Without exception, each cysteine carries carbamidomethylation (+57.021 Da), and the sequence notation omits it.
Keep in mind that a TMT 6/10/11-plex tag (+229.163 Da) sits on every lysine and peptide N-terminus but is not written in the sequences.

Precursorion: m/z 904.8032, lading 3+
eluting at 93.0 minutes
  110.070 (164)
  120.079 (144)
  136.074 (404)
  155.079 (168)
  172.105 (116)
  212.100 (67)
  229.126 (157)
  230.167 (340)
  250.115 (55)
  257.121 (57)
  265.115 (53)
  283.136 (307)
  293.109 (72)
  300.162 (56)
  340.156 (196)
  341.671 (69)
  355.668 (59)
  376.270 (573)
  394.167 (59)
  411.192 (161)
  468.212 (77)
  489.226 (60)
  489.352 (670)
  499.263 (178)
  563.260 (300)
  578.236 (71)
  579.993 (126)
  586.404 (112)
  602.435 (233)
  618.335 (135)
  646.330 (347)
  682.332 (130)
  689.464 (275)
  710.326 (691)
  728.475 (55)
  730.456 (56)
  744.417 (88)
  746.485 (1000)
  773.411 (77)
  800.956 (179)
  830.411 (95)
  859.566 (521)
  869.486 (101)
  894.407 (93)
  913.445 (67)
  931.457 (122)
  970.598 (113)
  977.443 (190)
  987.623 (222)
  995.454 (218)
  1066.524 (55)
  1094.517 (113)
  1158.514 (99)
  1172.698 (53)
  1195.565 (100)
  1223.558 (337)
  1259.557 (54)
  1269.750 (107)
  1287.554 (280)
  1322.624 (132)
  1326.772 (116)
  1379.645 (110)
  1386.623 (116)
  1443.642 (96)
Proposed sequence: GM(ox)EFPSTYEVGPGQQLGSILK (0.99)
PTMs: oxidation on M2
Molecular formula: C116[13C]8H196N26[15N]2O37S
Calculated mass: 2711.4246 Da
Mass error: -13.6 ppm
Matched intensity: 84%
Bonds covered: 16 of 20
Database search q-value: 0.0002
Protein match: Malonyl-CoA-acyl carrier protein transacylase, mitochondrial (Mcat, Q8R3F5)
Peak annotations: 376.270 y1, 489.352 y2, 602.435 y3, 689.464 y4, 746.485 y5, 859.566 y6, 987.623 y7, 1172.698 y9, 1269.750 y10, 1326.772 y11, 563.260 b3, 710.326 b4, 894.407 b6, 995.454 b7, 1158.514 b8, 1287.554 b9, 1386.623 b10, 1443.642 b11, 728.475 y5-H2O, 970.598 y7-NH3, 499.263 b3-CH4SO, 646.330 b4-CH4SO, 830.411 b6-CH4SO, 931.457 b7-CH4SO, 977.443 b7-H2O, 1094.517 b8-CH4SO, 1223.558 b9-CH4SO, 1322.624 b10-CH4SO, 1379.645 b11-CH4SO, 682.332 a4, 1259.557 a9, 155.079 internal-GP, 212.100 internal-GPG, 229.126 internal-QQ-CO, 257.121 internal-QQ, 265.115 internal-TY, 283.136 internal-PGQ, 293.109 internal-YE, 340.156 internal-GPGQ, 411.192 internal-PGQQ, 578.236 internal-PSTYE, 120.079 Imm-F, 136.074 Imm-Y, 230.167 tag ion

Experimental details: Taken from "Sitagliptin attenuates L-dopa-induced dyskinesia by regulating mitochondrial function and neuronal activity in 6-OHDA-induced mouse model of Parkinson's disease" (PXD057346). The sample was prepared from Mus musculus. Striatal proteins digested on S-Trap with trypsin/LysC, TMT 11-plex labelled, pooled, high-pH reversed-phase fractionated into 24 fractions; nanoLC on C18 with Orbitrap Exploris 240 plus FAIMS Pro (CV -45/-60), HCD MS/MS. Sample conditions: run type: fraction series; material: striatum; mixed conditions: vehicle + L-dopa and sitagliptin + L-dopa; fraction: fraction 09. Cleaved with trypsin. How were the spectra acquired? On Orbitrap Exploris 240, using HCD.